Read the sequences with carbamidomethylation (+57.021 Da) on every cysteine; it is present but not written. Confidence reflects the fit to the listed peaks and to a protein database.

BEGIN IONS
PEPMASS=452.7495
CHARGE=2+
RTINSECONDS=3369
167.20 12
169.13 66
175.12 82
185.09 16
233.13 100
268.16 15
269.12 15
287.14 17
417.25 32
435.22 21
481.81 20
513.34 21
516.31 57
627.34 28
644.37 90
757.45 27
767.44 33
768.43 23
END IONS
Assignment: M[+15.9949]LQVIER (99%)
Modifications: oxidation on M1; Molecular formula: C38H69N11O12S; Calculated mass: 903.4848 Da; Error: -0.4 ppm; Bonds covered: 5 of 6; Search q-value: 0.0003; Residues the ladder does not order: I5-E6
Peaks accounted for:
233.13: a2
644.37: y5
175.12: y1
516.31: y4
417.25: y3
627.34: y5-NH3
757.45: y6
287.14: y2-NH3

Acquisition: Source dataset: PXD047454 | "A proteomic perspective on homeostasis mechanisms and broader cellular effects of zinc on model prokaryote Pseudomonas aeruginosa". Sample species: Pseudomonas aeruginosa PAO1. Recorded for this sample: material: cells; medium: M9 minimal medium; time: 16 h (mid-log phase). Protein digestion was performed with trypsin. Tandem mass spectra were obtained on Q Exactive.